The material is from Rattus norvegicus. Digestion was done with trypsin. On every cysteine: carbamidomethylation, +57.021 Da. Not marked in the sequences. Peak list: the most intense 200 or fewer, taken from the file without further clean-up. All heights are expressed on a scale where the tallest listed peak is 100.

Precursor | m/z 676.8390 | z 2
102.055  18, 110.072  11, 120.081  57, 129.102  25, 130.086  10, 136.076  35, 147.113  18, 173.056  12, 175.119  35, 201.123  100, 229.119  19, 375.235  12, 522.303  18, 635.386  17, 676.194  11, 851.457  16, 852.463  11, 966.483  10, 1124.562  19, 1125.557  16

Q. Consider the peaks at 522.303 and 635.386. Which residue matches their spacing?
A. The gap comes to 113.083. The residue that fits is leucine or isoleucine (L/I), residue mass 113.084.

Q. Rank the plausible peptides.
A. {"DLGTDSQ[Deamidated]IFISR": "probable"}

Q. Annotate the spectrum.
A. 175.119 is y1, 375.235 is y3, 522.303 is y4, 635.386 is y5, 851.457 is y7, 966.483 is y8, 1124.562 is y10, 229.119 is b2, 201.123 is a2, 120.081 is immonium F, 852.463 is y7 iso1, 1125.557 is y10 iso1